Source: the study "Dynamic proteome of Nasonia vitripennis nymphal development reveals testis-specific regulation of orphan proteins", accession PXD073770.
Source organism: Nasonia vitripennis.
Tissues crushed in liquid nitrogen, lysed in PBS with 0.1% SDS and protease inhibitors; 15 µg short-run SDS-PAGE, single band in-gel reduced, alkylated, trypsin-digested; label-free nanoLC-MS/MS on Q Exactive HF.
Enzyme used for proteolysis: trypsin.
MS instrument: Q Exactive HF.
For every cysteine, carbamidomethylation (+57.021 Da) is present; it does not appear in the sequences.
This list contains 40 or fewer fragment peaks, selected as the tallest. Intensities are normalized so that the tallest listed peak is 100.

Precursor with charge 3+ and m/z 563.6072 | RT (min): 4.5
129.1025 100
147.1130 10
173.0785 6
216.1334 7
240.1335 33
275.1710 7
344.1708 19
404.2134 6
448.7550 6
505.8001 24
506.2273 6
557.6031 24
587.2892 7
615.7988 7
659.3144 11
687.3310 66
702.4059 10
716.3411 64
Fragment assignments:
129.10,y1-H2O
687.33,y7
716.34,y16²⁺
240.13,b2-H2O
557.60,p-H2O³⁺
344.17,y7²⁺
659.31,y14²⁺
147.11,y1
615.80,y13²⁺
275.17,y3
587.29,y12²⁺
216.13,int(SK)
404.21,y4
Candidate peptides: {"EKGGSGPSSSKPADEAGK": "90%"}
Error: -0.9 ppm | Bond coverage: 8 of 17